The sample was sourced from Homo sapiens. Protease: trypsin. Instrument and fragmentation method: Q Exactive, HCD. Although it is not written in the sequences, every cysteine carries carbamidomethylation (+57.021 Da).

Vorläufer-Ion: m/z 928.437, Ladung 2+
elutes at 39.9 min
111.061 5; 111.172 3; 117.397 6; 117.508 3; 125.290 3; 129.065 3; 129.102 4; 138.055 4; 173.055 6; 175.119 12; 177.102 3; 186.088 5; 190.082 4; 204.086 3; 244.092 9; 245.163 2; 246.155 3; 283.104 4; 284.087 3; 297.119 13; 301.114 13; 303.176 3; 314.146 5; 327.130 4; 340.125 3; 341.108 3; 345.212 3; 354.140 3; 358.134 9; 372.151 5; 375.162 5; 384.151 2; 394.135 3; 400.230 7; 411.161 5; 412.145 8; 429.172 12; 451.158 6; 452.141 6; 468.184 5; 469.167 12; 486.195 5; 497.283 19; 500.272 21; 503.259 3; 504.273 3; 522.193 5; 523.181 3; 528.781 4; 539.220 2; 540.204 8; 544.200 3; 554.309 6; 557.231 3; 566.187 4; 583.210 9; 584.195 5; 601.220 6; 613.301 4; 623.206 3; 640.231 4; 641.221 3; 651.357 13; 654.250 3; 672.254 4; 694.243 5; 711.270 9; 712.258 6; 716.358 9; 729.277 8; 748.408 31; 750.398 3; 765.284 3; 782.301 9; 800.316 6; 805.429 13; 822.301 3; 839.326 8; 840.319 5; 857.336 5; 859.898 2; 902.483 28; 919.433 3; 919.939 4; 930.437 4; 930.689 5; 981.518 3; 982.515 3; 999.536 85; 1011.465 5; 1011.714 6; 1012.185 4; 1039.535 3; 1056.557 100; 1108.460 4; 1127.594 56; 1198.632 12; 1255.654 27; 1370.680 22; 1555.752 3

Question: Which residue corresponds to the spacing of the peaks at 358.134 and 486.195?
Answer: The gap equals 128.061 and corresponds to glutamine (Q), which has a residue mass of 128.059.

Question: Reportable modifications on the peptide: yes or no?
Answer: None to report.

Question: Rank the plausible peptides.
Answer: GDQGQDGAAGPPGPPGPPGAR
Estimated probability: 99%

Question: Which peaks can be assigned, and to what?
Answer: {"y1": 175.119, "y2": 246.155, "y3": 303.176, "y4": 400.230, "y5": 497.283, "y6": 554.309, "y7": 651.357, "y8": 748.408, "y9": 805.429, "y10": 902.483, "y11": 999.536, "y11^2": 500.272, "y12": 1056.557, "y12^2": 528.781, "y13": 1127.594, "y14": 1198.632, "y15": 1255.654, "y16": 1370.680, "y18": 1555.752, "b2": 173.055, "b3": 301.114, "b4": 358.134, "b5": 486.195, "b6": 601.220, "b8": 729.277, "b9": 800.316, "b10": 857.336, "b13": 1108.460, "y11-17": 982.515, "y12-17": 1039.535, "b3-18": 283.104, "b3-17": 284.087, "b4-18": 340.125, "b4-17": 341.108, "b5-18": 468.184, "b5-17": 469.167, "b6-18": 583.210, "b6-17": 584.195, "b7-18": 640.231, "b7-17": 641.221, "b8-18": 711.270, "b8-17": 712.258, "b9-18": 782.301, "b10-18": 839.326, "b10-17": 840.319, "precursor-18^2": 919.433, "internal GA": 129.065, "internal QG": 186.088, "internal DQ": 244.092, "internal QGQ": 314.146, "internal QDGA": 372.151, "internal DQGQ": 429.172, "internal PPGPPG": 503.259, "precursor-18^2 isotope": 919.939}

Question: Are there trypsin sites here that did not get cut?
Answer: None present.